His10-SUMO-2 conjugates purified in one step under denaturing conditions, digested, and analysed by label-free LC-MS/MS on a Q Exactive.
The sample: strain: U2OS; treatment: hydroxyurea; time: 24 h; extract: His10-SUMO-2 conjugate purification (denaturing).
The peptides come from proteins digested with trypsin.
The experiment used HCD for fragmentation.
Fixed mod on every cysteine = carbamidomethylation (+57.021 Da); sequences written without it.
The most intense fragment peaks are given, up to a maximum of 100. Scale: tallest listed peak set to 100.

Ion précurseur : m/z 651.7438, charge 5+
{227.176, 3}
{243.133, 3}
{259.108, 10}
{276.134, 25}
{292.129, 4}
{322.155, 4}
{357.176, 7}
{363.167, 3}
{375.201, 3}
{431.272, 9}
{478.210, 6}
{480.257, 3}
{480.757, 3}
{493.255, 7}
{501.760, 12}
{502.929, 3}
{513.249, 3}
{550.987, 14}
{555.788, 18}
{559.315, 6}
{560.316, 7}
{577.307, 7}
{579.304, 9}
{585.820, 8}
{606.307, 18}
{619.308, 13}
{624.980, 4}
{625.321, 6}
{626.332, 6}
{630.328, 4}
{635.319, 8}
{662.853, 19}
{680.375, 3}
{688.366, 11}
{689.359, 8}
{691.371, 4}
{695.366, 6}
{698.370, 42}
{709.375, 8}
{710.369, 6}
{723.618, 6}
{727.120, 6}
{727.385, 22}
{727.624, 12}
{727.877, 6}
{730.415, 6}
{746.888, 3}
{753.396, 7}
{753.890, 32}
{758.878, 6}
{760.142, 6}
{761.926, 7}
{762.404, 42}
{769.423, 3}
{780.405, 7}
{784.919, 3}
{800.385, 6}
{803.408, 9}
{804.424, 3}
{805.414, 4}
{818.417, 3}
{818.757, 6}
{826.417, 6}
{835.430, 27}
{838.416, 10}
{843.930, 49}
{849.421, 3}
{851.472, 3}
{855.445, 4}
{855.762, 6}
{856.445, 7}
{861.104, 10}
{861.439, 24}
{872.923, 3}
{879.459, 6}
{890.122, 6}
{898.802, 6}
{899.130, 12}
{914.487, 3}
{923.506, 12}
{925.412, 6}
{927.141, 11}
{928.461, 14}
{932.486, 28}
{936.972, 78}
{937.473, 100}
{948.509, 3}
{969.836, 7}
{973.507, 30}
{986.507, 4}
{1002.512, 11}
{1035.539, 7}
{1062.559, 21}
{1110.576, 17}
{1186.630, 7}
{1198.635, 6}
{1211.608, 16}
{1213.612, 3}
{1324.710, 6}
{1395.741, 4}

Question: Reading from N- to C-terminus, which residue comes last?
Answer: Lysine, i.e. K.

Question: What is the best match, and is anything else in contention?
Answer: AIFQTIQNRNPVWYQALTHGLNEEQRK
Estimated probability: 0.99
Alternatives: none in contention

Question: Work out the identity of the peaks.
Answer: y3 431.272 | y4 560.316 | y5 689.359 | y6 803.408 | y8 973.507 | y9 1110.576 | y9(2+) 555.788 | y10 1211.608 | y10(2+) 606.307 | y11 1324.710 | y11(2+) 662.853 | y12 1395.741 | y12(2+) 698.370 | y13(2+) 762.404 | y14(2+) 843.930 | y15(2+) 936.972 | y15(3+) 624.980 | y16(2+) 986.507 | y20(3+) 818.417 | y21(3+) 861.104 | y22(3+) 898.802 | y23(3+) 932.486 | b10 1186.630 | b13(2+) 784.919 | b20(3+) 780.405 | b23(3+) 899.130 | y13-H2O(2+) 753.396 | y13-NH3(2+) 753.890 | y14-NH3(2+) 835.430 | y15-NH3(2+) 928.461 | int. FQ 276.134 | int. YQ 292.129 | int. LNE 357.176 | int. YQA 363.167 | int. WYQ 478.210 | y20(3+) 13C 818.757 | y21(3+) 13C 861.439 | y15(2+) 13C 937.473

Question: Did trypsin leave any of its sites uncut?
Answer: Cleavage was missed after R9 and R26, for a total of 2.

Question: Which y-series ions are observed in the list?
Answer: y3, y4, y5, y6, y8, y9, y10, y11, y12, y13, y14, y15, y16, y20, y21, y22 and y23.

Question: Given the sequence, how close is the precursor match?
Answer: Calculated m/z: 651.7422; error: +2.5 ppm.